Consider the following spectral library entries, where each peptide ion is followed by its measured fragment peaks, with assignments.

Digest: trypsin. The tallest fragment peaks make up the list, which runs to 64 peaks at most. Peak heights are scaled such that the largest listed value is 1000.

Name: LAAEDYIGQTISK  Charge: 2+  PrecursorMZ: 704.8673
[103.1225,483]
[110.0707,111]
[120.0805,177]
[129.1017,1000] "y1-H2O"
[136.0752,157] "imm Y"
[147.1097,198]
[157.1321,536] "a2"
[171.1089,128]
[174.1595,498]
[183.1338,69]
[185.1281,698] "b2"
[201.0967,219]
[234.1432,234] "y2"
[256.1656,207] "b3"
[285.1927,198]
[316.1168,234] "internal AED"
[347.2285,100] "y3"
[382.2059,82]
[448.2780,215] "y4"
[538.2925,81]
[566.2834,139]
[584.2925,159]
[589.3364,336]
[594.2753,119]
[612.2899,146]
[630.2983,90]
[633.3566,946] "y6"
[660.3229,519]
[687.3703,803]
[746.4415,480] "y7"
[909.5078,380] "y8"
[1024.5320,592] "y9"
[1153.5751,299] "y10"
[1224.6128,443] "y11"
[1295.6460,128] "y12"
Est. probability: 99%

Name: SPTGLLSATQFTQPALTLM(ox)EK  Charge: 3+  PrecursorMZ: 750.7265
[101.0706,239] "imm Q"
[110.0712,74]
[120.0805,900] "imm F"
[129.0970,313]
[136.0755,125]
[141.1017,71]
[147.1125,65] "y1"
[159.0833,63]
[169.1024,163]
[174.1579,122]
[187.1232,61]
[191.1184,85]
[201.1234,55] "internal LS"
[212.1042,174] "internal TQ-H2O"
[221.1289,61] "internal FT-CO"
[230.1136,184] "internal TQ"
[249.1236,58] "internal FT"
[365.2177,54]
[423.1917,100] "y3"
[428.2518,59] "a5"
[433.1578,68]
[456.2398,123] "b5"
[469.2770,144]
[534.2266,54]
[536.2739,119] "y4"
[547.4055,162]
[549.2484,78]
[551.3155,105] "b6-H2O"
[553.3180,150]
[569.3228,222] "b6"
[616.2763,186]
[619.3055,73] "y5-H2O"
[634.2886,134]
[637.3257,257] "y5"
[644.2922,97]
[655.3466,123]
[659.3277,88]
[663.3832,162]
[671.3577,104]
[687.3301,98]
[705.3346,116]
[709.3863,132] "b8-H2O"
[715.3077,59]
[727.3932,115] "b8"
[757.4438,80] "y7-CH4SO"
[810.4304,199]
[810.4372,183] "b9-H2O"
[821.4460,135] "y7"
[828.4525,113] "b9"
[854.4988,517] "y8-CH4SO"
[881.4909,404]
[918.4957,1000] "y8"
[918.4992,246]
[934.4158,153]
[938.4946,173] "b10-H2O"
[956.5020,293] "b10"
[961.4974,85]
[1028.5436,69] "y9-H2O"
[1029.5444,143] "y9-NH3"
[1046.5453,74] "y9"
[1060.5752,429]
[1068.5615,94]
[1145.5249,133]
[1186.6115,157] "b12-H2O"
Est. probability: 99%

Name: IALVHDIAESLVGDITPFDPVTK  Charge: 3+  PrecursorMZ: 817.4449
[102.0530,40]
[120.0807,77] "imm F"
[129.0968,64]
[136.0759,61]
[147.1125,52] "y1"
[185.1385,85]
[199.1081,46] "internal TP"
[201.1132,87]
[219.1352,43]
[230.1324,35]
[248.1606,89] "y2"
[270.1355,37]
[272.1248,93] "internal VGD"
[298.1852,76]
[360.1550,119] "internal PFD"
[387.1871,78] "internal GDIT"
[444.2824,563] "y4"
[461.2030,52] "internal TPFD"
[469.3536,42]
[478.1942,42]
[517.2997,49]
[534.3400,44] "b5"
[556.2751,52] "internal PFDPV"
[559.3123,105] "y5"
[567.8306,35]
[632.3367,100]
[643.3952,50]
[649.3663,126] "b6"
[657.3224,79] "internal PFDPVT"
[706.3707,84] "y6"
[745.4245,178]
[753.3503,45]
[762.4521,186] "b7"
[772.3683,43]
[803.4299,1000] "y7"
[833.4896,161] "b8"
[844.4943,149]
[847.4286,55]
[849.4469,41]
[860.4543,50]
[865.4427,43]
[886.4601,44] "y8-H2O"
[904.4787,478] "y8"
[904.4819,61]
[915.5271,212]
[918.4647,51]
[962.5309,312] "b9"
[1017.5632,100] "y9"
[1026.5571,39]
[1031.5533,702] "b10-H2O"
[1043.5845,219]
[1049.5641,543] "b10"
[1132.5886,112] "y10"
[1144.6357,68] "b11-H2O"
[1144.6395,336]
[1156.6744,150]
[1162.6445,138] "b11"
[1189.6118,401] "y11"
[1261.7166,111] "b12"
[1288.6805,78] "y12"
[1325.6636,80]
[1433.7629,138] "b14"
[1492.7616,154]
[1647.8958,52] "b16"
Est. probability: 99%